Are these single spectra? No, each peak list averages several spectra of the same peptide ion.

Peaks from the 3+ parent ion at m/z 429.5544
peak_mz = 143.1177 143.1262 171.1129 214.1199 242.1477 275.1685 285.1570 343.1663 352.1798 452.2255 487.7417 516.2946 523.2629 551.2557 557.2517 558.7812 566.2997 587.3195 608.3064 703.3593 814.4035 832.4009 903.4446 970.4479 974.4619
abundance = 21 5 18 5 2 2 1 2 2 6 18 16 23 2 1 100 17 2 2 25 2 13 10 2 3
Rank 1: AVAAAAEHGYAGAK
Match confidence: firm, 99%
Calculated monoisotopic mass: 1285.6415 Da
Share of listed intensity explained: 91%
Order not shown by the fragments: G9-A11, G12-K14
Fragment assignments: 275.1685 (y3); 566.2997 (y6); 703.3593 (y7); 352.1798 (y7++); 832.4009 (y8); 903.4446 (y9); 452.2255 (y9++); 974.4619 (y10); 487.7417 (y10++); 523.2629 (y11++); 558.7812 (y12++); 608.3064 (y13++); 171.1129 (b2); 242.1477 (b3); 814.4035 (y8-H2O); 143.1177 (a2); 214.1199 (internal AAA); 285.1570 (internal AAAA); 343.1663 (internal AAAE)

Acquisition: Taxon: Zea mays. Method used for fragmentation: CID.